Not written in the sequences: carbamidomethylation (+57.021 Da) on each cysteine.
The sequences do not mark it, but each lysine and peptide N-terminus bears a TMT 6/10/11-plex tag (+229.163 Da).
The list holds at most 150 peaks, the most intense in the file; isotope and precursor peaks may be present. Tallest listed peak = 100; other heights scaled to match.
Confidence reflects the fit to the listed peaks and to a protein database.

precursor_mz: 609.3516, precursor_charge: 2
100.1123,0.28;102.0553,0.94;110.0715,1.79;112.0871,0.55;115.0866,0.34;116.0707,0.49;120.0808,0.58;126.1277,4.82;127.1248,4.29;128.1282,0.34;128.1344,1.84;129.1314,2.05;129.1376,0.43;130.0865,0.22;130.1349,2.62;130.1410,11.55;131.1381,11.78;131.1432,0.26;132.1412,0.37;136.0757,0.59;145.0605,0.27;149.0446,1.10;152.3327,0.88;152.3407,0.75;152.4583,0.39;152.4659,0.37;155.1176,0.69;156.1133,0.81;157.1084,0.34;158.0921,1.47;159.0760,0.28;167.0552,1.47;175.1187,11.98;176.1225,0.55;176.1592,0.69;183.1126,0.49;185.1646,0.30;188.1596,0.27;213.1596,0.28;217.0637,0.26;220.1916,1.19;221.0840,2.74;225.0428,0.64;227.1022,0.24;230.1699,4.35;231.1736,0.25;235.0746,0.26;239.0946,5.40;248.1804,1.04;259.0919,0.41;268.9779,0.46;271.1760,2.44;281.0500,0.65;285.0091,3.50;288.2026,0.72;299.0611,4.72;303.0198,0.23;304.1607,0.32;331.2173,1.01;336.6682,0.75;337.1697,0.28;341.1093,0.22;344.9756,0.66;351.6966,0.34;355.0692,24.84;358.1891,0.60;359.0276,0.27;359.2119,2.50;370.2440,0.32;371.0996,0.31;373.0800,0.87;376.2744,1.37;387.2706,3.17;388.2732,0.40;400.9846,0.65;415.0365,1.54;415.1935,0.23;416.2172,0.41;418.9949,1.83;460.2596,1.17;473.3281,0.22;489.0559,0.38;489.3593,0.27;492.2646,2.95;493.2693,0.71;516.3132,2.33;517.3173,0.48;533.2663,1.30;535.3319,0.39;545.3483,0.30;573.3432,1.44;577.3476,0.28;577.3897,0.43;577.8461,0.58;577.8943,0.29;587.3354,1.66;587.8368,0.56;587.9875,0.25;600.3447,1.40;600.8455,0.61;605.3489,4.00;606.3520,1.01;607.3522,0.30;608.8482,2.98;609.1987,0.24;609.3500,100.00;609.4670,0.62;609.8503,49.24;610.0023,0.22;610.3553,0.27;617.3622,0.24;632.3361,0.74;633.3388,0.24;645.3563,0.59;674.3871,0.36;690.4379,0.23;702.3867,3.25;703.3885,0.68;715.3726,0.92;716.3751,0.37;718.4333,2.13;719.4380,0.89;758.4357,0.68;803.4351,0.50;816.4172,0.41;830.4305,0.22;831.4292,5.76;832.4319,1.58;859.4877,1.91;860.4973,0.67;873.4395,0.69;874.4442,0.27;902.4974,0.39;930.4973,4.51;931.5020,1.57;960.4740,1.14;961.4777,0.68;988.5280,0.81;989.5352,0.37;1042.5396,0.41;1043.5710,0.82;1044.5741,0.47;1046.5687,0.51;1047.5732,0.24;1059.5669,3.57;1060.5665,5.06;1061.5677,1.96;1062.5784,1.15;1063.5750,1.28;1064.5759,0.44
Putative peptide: ETIEEVIR, very strong, 99%
PTMs: only the fixed ones; Calculated monoisotopic mass: 1216.6866 Da; Mass error: +1.7 ppm; Share of listed intensity explained: 69%; Bonds covered: 7 of 7; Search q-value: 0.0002; Precursor neutral mass: 1216.689 Da; Order not shown by the fragments: none
Ions assigned: immonium E 102.0553 | immonium R-NH3 112.0871 | reporter 126.1277 | reporter 127.1248 | reporter 128.1282 | reporter 128.1344 | reporter 129.1314 | reporter 129.1376 | reporter 130.1349 | reporter 130.1410 | reporter 131.1381 | reporter 131.1432 | reporter iso1 132.1412 | y1-H2O 157.1084 | y1-NH3 158.0921 | y1 175.1187 | y1 iso1 176.1225 | whole tag 230.1699 | whole tag iso1 231.1736 | y2-NH3 271.1760 | y2 288.2026 | a1 331.2173 | b1 359.2119 | y3-NH3 370.2440 | y3 387.2706 | y3 iso1 388.2732 | b2 460.2596 | y4 516.3132 | y4 iso1 517.3173 | a3 545.3483 | b3 573.3432 | precursor-H2O^2 600.3447 | precursor-H2O^2 iso1 600.8455 | precursor^2 609.3500 | precursor^2 iso1 609.8503 | precursor^2 iso2 610.3553 | y5 645.3563 | a4 674.3871 | b4 702.3867 | b4 iso1 703.3885 | y6 758.4357 | a5 803.4351 | b5 831.4292 | b5 iso1 832.4319 | y7 859.4877 | y7 iso1 860.4973 | a6 902.4974 | b6 930.4973 | b6 iso1 931.5020 | b7 1043.5710 | b7 iso1 1044.5741

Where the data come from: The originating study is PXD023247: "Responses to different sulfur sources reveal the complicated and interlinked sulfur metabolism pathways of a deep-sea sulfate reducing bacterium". The analysed material came from Oceanidesulfovibrio marinus. Conditions of this sample: run type: fraction series; strain: CS1; material: cells. Protein cleavage by trypsin. The spectra come from Q Exactive Plus, and fragmentation was by HCD.